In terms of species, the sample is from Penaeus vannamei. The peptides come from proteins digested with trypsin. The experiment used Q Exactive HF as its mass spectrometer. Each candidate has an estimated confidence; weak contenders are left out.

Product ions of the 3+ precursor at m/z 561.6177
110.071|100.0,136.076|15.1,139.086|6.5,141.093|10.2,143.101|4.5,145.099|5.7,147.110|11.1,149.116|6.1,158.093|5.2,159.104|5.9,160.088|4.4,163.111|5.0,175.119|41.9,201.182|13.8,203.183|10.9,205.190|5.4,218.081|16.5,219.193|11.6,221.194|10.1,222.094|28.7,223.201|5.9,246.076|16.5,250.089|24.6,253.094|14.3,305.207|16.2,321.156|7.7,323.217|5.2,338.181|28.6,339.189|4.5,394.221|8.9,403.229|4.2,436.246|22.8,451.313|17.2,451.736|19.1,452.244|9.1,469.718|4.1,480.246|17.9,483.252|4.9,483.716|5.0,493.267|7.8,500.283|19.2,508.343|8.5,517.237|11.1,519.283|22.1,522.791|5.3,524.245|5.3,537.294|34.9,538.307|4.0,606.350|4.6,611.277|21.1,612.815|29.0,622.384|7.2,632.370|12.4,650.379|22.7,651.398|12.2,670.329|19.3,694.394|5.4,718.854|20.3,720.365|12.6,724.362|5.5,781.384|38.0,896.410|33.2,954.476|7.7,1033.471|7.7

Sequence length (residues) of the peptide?
Its length is 12 residues.

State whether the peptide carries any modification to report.
Yes. To be listed: an iTRAQ 8-plex tag on the N-terminus.

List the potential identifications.
[iTRAQ8plex]-MTIHDGISGEYR (99%)

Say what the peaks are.
110.071 Imm-H | 136.076 Imm-Y | 158.093 y1-NH3 | 175.119 y1 | 253.094 internal-HD | 321.156 y2-NH3 | 338.181 y2 | 394.221 b4++ | 436.246 b1 | 451.736 b5++ | 480.246 b6++ | 517.237 y9++ | 519.283 b2-H2O | 524.245 y4 | 537.294 b2 | 611.277 y5 | 622.384 a3 | 632.370 b3-H2O | 650.379 b3 | 724.362 y6 | 781.384 y7 | 896.410 y8 | 1033.471 y9

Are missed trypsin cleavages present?
No missed cleavages.